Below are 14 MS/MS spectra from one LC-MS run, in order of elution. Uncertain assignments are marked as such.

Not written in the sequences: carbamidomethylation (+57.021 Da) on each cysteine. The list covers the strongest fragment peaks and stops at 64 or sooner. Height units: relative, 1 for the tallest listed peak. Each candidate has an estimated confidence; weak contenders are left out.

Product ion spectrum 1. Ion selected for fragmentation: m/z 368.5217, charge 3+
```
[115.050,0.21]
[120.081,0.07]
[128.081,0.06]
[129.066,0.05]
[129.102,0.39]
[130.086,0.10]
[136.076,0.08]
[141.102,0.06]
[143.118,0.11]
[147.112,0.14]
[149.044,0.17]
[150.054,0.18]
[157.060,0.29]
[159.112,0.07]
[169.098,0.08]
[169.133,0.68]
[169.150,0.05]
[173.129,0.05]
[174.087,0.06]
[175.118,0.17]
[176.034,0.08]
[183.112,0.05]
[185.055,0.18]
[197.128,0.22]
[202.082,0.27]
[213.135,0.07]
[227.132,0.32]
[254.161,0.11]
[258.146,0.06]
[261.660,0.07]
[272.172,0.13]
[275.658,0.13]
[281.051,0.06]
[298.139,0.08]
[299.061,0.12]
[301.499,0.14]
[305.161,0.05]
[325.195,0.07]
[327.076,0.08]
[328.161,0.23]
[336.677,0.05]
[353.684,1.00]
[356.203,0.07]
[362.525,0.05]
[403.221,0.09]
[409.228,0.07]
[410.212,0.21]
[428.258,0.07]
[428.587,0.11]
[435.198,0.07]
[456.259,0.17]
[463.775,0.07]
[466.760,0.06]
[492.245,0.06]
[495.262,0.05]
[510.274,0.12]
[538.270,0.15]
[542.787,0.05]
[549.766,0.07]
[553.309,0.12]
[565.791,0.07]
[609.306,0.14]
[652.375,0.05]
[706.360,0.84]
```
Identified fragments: y1 = 175.118 | y2 = 272.172 | y3 = 409.228 | y4 = 538.270 | y5 = 609.306 | y5 2+ = 305.161 | y6 = 706.360 | y6 2+ = 353.684 | y7 2+ = 403.221 | y8 3+ = 301.499 | b2 = 202.082 | b5 = 495.262 | y2-H2O = 254.161 | b2-NH3 = 185.055 | a2 = 174.087 | precursor-H2O 3+ = 362.525 | PAE internal = 298.139 | PAEH internal = 435.198
Candidate: SNPVPAEHPR
Confidence in the match: very high, 99%

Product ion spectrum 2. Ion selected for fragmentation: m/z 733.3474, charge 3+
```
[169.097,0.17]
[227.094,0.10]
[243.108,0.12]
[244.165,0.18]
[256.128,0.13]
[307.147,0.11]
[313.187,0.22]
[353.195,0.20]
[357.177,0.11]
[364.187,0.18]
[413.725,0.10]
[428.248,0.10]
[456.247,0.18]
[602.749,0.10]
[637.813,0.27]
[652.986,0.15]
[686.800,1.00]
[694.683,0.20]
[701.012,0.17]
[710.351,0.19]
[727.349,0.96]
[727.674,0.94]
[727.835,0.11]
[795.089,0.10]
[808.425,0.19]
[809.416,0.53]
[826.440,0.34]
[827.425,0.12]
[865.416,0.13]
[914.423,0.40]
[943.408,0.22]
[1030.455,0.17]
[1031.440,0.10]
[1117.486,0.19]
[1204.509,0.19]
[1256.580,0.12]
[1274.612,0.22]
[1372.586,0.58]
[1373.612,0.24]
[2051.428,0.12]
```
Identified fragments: y2 = 244.165 | y6 = 727.349 | y8 = 943.408 | y9 = 1030.455 | y10 = 1117.486 | y11 = 1204.509 | y11 2+ = 602.749 | y13 = 1372.586 | y13 2+ = 686.800 | y18 2+ = 914.423 | b2 = 243.108 | b7 2+ = 364.187 | b8 = 826.440 | b8 2+ = 413.725 | y3-H3PO4 = 313.187 | y13-H3PO4 = 1274.612 | y13-H3PO4 2+ = 637.813 | b3-H2O = 353.195 | b7-NH3 = 710.351 | b8-H2O = 808.425 | b8-NH3 = 809.416 | b15-NH3 2+ = 727.835 | precursor-NH3 3+ = 727.674 | PA internal = 169.097 | PAS internal = 256.128 | PTSA internal = 357.177 | PTSAV internal = 456.247
Candidate: QNKPTSAVPASSSSETSKS(ph)PK
Confidence in the match: high, 95%

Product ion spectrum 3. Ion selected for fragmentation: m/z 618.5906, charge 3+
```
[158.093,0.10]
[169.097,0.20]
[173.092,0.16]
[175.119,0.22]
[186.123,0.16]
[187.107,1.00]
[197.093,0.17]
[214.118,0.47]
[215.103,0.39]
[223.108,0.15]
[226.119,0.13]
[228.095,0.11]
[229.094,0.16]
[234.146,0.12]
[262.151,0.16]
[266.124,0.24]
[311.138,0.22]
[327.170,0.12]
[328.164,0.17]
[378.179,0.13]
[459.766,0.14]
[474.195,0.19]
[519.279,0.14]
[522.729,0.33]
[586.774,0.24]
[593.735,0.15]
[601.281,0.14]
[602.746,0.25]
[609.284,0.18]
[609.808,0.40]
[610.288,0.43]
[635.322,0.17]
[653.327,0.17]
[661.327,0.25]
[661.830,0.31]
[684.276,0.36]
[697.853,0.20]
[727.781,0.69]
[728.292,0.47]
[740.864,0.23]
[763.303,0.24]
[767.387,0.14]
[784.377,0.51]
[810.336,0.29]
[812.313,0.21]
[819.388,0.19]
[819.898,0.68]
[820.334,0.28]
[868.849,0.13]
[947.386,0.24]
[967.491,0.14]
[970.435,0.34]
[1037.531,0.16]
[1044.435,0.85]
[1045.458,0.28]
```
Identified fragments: y2 = 234.146 | y7 = 810.336 | y8 = 947.386 | y8 2+ = 474.195 | y9 = 1044.435 | y9 2+ = 522.729 | y10 2+ = 602.746 | y11 2+ = 684.276 | y12 2+ = 727.781 | y13 2+ = 763.303 | y14 2+ = 820.334 | b2 = 214.118 | b3 = 328.164 | y15-NH3 2+ = 868.849 | b2-NH3 = 197.093 | b3-NH3 = 311.138 | b10-NH3 2+ = 593.735 | a2 = 186.123
Candidate: VNNASYCPHCGEETSK with an M+1 precursor
Confidence in the match: very high, 99%

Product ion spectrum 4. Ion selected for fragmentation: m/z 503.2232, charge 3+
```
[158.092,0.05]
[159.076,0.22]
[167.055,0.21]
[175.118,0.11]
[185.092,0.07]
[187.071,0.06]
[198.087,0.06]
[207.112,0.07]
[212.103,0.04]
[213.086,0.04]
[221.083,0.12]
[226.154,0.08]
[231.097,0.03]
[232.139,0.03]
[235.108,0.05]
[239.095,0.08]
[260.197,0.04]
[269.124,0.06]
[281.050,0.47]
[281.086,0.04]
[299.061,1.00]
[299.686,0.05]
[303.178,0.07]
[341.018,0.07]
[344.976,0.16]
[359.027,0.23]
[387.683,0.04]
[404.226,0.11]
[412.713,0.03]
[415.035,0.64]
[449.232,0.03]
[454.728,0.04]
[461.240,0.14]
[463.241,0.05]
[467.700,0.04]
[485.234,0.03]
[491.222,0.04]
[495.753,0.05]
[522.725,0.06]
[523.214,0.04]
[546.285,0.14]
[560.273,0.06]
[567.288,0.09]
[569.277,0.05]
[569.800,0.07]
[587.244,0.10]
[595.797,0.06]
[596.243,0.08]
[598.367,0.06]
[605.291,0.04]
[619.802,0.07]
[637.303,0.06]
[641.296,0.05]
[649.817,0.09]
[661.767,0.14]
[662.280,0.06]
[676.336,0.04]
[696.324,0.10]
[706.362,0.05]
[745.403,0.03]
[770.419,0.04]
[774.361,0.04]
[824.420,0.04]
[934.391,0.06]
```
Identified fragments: y1 = 175.118 | y2 = 232.139 | y3 = 303.178 | y4 = 404.226 | y5 = 567.288 | y6 = 696.324 | y7 = 824.420 | y7 2+ = 412.713 | y8 2+ = 461.240 | y10 2+ = 569.277 | y11 2+ = 619.802 | y1-NH3 = 158.092 | y9-H2O 2+ = 495.753 | y10-H2O 2+ = 560.273
Candidate: N(-nh3)GDTESPKEYTAGR
Confidence in the match: moderate, 70%

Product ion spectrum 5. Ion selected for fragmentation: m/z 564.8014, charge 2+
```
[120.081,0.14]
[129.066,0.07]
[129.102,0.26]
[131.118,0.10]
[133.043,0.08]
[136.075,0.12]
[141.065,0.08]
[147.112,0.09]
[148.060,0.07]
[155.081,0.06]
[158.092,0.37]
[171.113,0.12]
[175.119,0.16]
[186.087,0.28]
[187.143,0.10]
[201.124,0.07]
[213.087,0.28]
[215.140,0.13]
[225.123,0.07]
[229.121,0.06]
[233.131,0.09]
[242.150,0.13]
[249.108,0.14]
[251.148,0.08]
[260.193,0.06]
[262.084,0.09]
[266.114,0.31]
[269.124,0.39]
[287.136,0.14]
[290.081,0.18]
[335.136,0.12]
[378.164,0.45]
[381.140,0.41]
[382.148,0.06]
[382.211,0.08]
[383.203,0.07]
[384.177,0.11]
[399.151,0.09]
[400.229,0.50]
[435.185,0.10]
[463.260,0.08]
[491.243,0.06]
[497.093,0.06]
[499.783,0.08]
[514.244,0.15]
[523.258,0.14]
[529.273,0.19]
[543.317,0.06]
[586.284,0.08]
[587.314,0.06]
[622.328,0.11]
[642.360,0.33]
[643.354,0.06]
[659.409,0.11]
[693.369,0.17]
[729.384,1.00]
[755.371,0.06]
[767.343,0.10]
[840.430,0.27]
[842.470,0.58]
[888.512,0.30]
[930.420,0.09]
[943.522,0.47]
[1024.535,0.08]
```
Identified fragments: y1 = 175.119 | y4 = 400.229 | y5 = 529.273 | y6 = 642.360 | y8 = 842.470 | y9 = 943.522 | b2 = 186.087 | b3 = 287.136 | b7 = 729.384 | y4-NH3 = 383.203 | y9-H2O 2+ = 463.260 | b3-H2O = 269.124 | b4-H2O = 382.211 | a2 = 158.092 | AG internal = 129.066 | TL-CO internal = 187.143 | LS internal = 201.124 | TL internal = 215.140
Candidate: NATLSLEPAGR
Confidence in the match: very high, 99%

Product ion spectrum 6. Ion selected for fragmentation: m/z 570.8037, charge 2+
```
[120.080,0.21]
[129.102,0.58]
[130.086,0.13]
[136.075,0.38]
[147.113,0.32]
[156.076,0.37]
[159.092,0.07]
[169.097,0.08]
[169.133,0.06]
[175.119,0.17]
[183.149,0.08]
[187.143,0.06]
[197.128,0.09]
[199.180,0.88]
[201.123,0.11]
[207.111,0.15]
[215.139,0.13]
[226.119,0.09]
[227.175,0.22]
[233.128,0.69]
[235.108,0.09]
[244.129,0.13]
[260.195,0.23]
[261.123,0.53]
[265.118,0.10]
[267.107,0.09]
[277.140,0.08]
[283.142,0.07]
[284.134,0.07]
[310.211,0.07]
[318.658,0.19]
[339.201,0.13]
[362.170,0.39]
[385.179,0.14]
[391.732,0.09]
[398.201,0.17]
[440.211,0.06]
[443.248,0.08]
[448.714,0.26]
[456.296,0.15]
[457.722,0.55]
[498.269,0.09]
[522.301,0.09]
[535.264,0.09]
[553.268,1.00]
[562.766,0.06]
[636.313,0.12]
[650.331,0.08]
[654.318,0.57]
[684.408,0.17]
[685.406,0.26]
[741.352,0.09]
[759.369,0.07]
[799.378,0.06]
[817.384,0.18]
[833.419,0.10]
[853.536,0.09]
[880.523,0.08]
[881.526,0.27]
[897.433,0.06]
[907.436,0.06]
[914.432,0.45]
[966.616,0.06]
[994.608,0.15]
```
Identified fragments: y1 = 156.076 | y2 = 284.134 | y3 = 385.179 | y5 = 553.268 | y5 2+ = 277.140 | y6 = 654.318 | y7 = 817.384 | y8 = 914.432 | y8 2+ = 457.722 | b2 = 227.175 | y2-NH3 = 267.107 | y5-H2O = 535.264 | y6-H2O = 636.313 | y6-H2O 2+ = 318.658 | y7-H2O = 799.378 | y8-H2O 2+ = 448.714 | a2 = 199.180 | PA internal = 169.097 | PY-CO internal = 233.128 | PY internal = 261.123 | YT internal = 265.118 | PYT internal = 362.170 | PATQ internal = 398.201 | imm Y = 136.075
Candidate: IIPYTPATQH
Confidence in the match: very high, 99%

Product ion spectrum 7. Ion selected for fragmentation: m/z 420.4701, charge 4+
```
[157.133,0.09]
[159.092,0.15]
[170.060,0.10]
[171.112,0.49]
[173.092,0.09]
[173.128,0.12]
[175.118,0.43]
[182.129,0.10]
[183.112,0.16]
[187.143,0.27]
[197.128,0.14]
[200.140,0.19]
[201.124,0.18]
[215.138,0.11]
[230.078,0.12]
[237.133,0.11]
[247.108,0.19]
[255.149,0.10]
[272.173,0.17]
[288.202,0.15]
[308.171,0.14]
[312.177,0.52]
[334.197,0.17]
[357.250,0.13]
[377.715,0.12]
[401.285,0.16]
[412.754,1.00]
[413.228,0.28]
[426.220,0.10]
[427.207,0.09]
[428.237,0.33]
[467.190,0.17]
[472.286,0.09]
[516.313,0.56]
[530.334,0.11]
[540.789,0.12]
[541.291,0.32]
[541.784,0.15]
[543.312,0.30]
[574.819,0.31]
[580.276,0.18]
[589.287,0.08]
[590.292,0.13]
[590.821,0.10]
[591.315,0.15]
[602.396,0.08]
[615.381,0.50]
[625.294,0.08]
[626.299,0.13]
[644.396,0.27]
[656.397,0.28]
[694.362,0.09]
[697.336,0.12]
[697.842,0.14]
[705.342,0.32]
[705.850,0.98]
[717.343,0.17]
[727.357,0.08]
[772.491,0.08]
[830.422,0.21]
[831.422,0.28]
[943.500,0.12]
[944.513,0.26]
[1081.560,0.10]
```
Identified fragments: y1 = 175.118 | y2 = 312.177 | y3 = 426.220 | y4 = 589.287 | y5 = 717.343 | y6 = 830.422 | y7 = 943.500 | y8 2+ = 540.789 | y11 2+ = 705.342 | b2 = 171.112 | b8-H2O = 831.422 | b9-H2O = 944.513 | N(deam)DVH internal = 467.190
Candidate: VAVN(deam)DVHLLQYNHR
Confidence in the match: low, 45%
Competing matches: VAVNDVHLLQ(deam)YNHR [very low, 25%]
The doubt is over which residue is modified.

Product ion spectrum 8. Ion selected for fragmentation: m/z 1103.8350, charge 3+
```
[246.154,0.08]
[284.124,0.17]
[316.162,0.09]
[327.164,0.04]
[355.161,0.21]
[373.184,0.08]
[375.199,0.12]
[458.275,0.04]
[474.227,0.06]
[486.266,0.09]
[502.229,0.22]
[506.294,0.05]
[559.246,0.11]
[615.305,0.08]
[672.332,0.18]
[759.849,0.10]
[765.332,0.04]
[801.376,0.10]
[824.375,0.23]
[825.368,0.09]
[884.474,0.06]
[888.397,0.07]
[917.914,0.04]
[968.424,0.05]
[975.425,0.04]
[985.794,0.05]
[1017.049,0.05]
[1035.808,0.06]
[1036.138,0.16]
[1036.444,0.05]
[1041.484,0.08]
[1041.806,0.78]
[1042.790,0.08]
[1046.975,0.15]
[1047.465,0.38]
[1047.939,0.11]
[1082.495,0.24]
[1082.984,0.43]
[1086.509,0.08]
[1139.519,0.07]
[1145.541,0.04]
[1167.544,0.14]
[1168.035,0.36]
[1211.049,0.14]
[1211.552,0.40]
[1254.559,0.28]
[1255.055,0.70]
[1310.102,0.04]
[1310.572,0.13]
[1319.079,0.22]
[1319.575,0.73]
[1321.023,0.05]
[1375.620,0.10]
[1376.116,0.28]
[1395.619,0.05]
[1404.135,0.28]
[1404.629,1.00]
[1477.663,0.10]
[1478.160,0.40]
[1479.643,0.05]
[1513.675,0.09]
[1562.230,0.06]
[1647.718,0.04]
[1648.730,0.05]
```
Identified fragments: no assignments
Candidate: unidentified

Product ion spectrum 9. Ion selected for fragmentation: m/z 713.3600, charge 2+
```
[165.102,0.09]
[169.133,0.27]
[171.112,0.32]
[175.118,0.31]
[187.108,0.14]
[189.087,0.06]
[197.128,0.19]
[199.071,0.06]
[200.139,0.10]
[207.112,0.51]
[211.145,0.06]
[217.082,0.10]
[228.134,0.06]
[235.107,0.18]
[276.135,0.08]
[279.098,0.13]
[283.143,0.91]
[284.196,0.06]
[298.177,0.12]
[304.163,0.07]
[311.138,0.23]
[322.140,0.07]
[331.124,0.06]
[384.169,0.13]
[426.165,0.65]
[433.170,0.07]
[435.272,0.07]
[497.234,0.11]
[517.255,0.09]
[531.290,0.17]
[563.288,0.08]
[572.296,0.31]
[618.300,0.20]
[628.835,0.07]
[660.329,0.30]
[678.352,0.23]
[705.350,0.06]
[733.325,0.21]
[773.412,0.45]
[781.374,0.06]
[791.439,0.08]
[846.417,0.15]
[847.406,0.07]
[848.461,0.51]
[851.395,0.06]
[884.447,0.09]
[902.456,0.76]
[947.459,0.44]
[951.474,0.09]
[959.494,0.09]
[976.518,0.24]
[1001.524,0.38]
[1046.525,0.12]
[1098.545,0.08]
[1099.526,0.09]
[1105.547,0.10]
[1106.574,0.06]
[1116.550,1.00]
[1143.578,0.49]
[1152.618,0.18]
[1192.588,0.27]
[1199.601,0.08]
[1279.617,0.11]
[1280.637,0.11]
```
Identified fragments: no assignments
Candidate: not identified

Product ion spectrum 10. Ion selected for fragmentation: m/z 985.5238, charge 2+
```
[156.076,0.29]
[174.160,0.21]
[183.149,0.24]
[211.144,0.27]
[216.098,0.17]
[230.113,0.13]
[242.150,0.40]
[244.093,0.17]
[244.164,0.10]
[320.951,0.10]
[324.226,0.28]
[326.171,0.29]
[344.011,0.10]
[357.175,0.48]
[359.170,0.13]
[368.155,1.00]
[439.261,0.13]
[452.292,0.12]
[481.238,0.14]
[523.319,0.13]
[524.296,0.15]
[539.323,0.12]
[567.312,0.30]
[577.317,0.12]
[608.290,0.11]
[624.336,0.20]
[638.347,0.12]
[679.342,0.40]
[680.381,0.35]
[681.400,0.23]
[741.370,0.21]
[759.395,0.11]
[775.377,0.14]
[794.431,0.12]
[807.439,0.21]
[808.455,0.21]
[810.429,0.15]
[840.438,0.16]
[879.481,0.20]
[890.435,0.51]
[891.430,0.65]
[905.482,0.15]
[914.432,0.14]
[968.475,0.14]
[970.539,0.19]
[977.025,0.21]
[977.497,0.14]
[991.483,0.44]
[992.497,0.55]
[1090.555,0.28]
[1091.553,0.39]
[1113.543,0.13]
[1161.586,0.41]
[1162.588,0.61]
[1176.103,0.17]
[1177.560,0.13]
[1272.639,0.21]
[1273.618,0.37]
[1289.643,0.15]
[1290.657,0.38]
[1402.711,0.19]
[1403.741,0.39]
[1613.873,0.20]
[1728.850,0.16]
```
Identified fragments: y1 = 156.076 | y3 = 368.155 | y4 = 481.238 | y6 = 679.342 | y8 = 890.435 | y9 = 991.483 | y10 = 1090.555 | y11 = 1161.586 | y12 = 1289.643 | b2 = 242.150 | b3 = 357.175 | b5 = 567.312 | b7 = 808.455 | b8 = 879.481 | y7-H2O = 775.377 | PIL internal = 324.226 | DPI internal = 326.171 | PILQA internal = 523.319 | y10 isotope = 1091.553 | y11 isotope = 1162.588 | y12 isotope = 1290.657
Candidate: IQDPILQAVTPNPTLPDH with an M+1 precursor
Confidence in the match: very high, 99%

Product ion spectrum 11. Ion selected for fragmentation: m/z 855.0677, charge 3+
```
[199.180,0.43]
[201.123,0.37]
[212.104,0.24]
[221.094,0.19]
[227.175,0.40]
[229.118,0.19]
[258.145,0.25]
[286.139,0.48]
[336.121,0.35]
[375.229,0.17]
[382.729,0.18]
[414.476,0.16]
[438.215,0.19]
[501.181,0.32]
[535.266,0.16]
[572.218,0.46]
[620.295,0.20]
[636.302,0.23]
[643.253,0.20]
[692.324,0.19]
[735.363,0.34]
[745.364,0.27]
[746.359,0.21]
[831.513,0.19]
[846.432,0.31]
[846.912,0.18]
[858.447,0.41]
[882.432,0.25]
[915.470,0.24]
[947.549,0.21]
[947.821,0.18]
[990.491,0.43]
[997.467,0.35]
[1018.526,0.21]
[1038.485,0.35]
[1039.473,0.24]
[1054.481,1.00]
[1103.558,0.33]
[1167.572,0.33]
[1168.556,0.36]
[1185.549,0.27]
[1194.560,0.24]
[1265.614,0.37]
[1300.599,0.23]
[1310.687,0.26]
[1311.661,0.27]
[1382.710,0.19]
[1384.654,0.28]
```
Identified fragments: y3 = 375.229 | y5 = 636.302 | y6 = 735.363 | y7 = 882.432 | y8 = 997.467 | y9 = 1054.481 | y10 = 1167.572 | b2 = 227.175 | b7 = 746.359 | b11 = 1194.560 | b12 = 1265.614 | y2-H2O = 258.145 | y9-CH4SO = 990.491 | a2 = 199.180 | LGD internal = 286.139 | GYD internal = 336.121
Candidate: ILQ(deam)SSSEIGYDAMLGDFVNM(ox)VEK
Confidence in the match: low, 55%
Competing matches: ILQSSSEIGYDAMLGDFVNM(ox)VEK with an M+1 precursor [very low, 30%]
The extra dalton could be deamidation or an isotope peak.

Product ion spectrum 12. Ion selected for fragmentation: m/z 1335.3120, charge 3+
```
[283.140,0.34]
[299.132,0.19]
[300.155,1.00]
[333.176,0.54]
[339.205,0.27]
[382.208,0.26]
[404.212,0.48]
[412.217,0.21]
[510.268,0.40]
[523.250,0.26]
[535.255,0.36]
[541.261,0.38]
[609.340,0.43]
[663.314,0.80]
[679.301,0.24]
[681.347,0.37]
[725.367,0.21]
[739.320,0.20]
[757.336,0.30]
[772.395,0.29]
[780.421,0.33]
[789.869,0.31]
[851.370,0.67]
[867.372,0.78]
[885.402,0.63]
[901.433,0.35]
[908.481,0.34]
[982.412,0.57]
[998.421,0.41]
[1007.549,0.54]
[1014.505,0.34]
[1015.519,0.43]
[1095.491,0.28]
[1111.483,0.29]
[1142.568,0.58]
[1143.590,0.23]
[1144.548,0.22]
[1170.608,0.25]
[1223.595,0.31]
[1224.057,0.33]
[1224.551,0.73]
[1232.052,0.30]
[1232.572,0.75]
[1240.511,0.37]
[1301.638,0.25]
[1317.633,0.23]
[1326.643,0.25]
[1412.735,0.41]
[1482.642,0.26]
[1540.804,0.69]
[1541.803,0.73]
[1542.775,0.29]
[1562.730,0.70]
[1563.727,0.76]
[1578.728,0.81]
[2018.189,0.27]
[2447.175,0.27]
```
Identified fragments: y3 = 333.176 | y4 = 404.212 | y5 = 535.255 | y7 = 663.314 | y9 = 851.370 | y10 = 982.412 | y11 = 1095.491 | y12 = 1224.551 | y15 = 1578.728 | y15 2+ = 789.869 | y23 2+ = 1232.052 | b3 = 300.155 | b7 = 681.347 | b8 = 780.421 | b9 = 908.481 | b10 = 1007.549 | b11 = 1170.608 | b13 = 1412.735 | b14 = 1540.804 | PGQ internal = 283.140 | PSN internal = 299.132 | VPGQ internal = 382.208 | PSNL internal = 412.217 | PGQVQ internal = 510.268 | PSNLE internal = 541.261 | b14 isotope = 1541.803
Candidate: AIDVPGQVQVYELQPSNLESEQP(ox)LQEIMGMGAMAADK with an M+1 precursor
Confidence in the match: low, 55%
Competing matches: AIDVPGQVQVYELQPSNLESEQPLQEIM(ox)GMGAMAADK with an M+1 precursor [very low, 20%]; AIDVPGQVQVYELQPSNLESEQPLQEIMGM(ox)GAMAADK with an M+1 precursor [very low, 10%]
The doubt is over which residue is modified.

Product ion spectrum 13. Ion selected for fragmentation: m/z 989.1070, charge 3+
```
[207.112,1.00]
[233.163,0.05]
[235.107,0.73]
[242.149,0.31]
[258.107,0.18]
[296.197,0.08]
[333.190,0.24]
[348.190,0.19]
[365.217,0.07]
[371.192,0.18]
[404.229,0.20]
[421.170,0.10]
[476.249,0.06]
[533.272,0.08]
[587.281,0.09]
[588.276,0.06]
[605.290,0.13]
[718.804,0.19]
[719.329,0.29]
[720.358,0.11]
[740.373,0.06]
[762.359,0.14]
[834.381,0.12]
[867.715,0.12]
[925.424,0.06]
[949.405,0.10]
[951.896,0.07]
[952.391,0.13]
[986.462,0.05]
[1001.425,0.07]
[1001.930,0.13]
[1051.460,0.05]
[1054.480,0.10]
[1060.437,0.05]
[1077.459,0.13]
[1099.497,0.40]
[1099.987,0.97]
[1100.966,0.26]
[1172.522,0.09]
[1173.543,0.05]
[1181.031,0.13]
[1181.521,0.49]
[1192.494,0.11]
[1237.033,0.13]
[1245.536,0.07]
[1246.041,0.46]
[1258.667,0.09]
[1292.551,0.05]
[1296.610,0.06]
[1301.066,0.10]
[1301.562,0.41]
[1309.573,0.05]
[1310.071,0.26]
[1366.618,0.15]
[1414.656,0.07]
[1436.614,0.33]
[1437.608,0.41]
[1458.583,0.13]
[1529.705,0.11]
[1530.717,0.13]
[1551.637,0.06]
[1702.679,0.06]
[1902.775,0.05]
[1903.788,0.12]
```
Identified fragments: y2 = 333.190 | y3 = 404.229 | y4 = 533.272 | y6 = 834.381 | y7 = 949.405 | y8 = 1077.459 | y9 = 1192.494 | y11 = 1436.614 | y11 2+ = 718.804 | y12 = 1551.637 | y13 = 1702.679 | y15 = 1902.775 | y15 2+ = 951.896 | y16 2+ = 1001.425 | y18 2+ = 1099.497 | y19 2+ = 1181.031 | y20 2+ = 1245.536 | y21 2+ = 1309.573 | b2 = 235.107 | b3 = 348.190 | b4 = 476.249 | b5 = 605.290 | b13 = 1529.705 | y8-NH3 = 1060.437 | y19-NH3 2+ = 1172.522 | y20-NH3 2+ = 1237.033 | y21-NH3 2+ = 1301.066 | b5-H2O = 587.281 | b5-NH3 = 588.276 | a2 = 207.112 | IQ internal = 242.149 | QE internal = 258.107 | PVV internal = 296.197 | IQE internal = 371.192 | QEY internal = 421.170 | y15 2+ isotope = 952.391 | y16 2+ isotope = 1001.930 | y11 isotope = 1437.608 | b13 isotope = 1530.717 | y15 isotope = 1903.788
Candidate: SFIQEYPVVSIEDPFDQDDWEAWK with a sodium ion in place of a proton (+21.982 Da) (unlocalised)
Confidence in the match: high, 90%

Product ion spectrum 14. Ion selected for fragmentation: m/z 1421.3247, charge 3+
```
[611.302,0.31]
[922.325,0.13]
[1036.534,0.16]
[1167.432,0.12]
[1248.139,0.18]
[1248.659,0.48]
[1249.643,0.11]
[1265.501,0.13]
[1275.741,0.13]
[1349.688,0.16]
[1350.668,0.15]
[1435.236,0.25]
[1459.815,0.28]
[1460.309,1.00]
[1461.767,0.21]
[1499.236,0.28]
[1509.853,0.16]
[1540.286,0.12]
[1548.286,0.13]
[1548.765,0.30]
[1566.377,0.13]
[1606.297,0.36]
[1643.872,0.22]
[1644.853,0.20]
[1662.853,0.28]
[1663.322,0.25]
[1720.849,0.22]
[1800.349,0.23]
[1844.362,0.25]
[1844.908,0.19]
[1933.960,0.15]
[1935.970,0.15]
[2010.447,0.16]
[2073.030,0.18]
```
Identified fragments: y5 = 611.302 | y11 = 1349.688 | y14 = 1662.853 | y17 = 1933.960 | y22 2+ = 1248.139 | y26 2+ = 1499.236 | y27 2+ = 1548.765 | y28 2+ = 1606.297 | y31 2+ = 1800.349 | b11 = 1265.501 | y27-NH3 2+ = 1540.286
Candidate: LMSDESCDLDVEN(deam)EEPLTLHGTLEALSLFDYISTFEK
Confidence in the match: low, 40%
Competing matches: LMSDESCDLDVENEEPLTLHGTLEALSLFDYISTFEK with an M+1 precursor [very low, 5%]
The extra dalton could be deamidation or an isotope peak.

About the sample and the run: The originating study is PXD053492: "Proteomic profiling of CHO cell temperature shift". The analysed material came from Cricetulus griseus. Experimental condition: strain: CHO-K1 (monoclonal antibody producing); material: cells; medium: SFM-II; treatment: temperature shift to 31 °C. Enzyme: trypsin. Instrument = Orbitrap Eclipse; fragmentation = HCD.